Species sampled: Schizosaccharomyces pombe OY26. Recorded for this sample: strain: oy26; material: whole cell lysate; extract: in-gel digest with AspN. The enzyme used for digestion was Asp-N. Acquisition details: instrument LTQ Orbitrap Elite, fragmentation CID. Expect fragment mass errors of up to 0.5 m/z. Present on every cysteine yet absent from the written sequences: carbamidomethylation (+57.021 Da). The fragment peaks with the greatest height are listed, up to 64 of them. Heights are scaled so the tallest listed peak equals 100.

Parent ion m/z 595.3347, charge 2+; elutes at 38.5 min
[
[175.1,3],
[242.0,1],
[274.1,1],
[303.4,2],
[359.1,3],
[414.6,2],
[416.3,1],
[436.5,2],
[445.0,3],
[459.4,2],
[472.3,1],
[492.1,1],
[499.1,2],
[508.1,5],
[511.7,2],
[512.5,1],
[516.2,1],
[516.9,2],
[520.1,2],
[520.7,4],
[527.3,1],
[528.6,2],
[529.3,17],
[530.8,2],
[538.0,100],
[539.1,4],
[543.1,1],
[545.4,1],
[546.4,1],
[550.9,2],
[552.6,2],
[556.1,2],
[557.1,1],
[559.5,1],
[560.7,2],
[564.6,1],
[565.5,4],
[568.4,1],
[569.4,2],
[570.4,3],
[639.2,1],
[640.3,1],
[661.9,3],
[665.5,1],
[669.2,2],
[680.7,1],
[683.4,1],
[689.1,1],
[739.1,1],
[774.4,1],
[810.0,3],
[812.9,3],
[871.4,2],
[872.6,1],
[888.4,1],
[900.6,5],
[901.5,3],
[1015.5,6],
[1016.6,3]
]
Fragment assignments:
  175.1 y1 +R
  303.4 y2 +K
  445.0 y7^2
  538.0 y8^2 +W
  359.1 b3 +DWG
  1015.5 b8
  570.4 y4-NH3
  1016.6 b8 13C
Putative peptide: DWGMIKRKR
Chance of being right: 99%
Close rivals: -
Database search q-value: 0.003
From protein: Glutathione reductase (pgr1, P78965)
Residues: 84-92
Measured neutral mass: 1188.655 Da
Residues the ladder does not order: M4-R7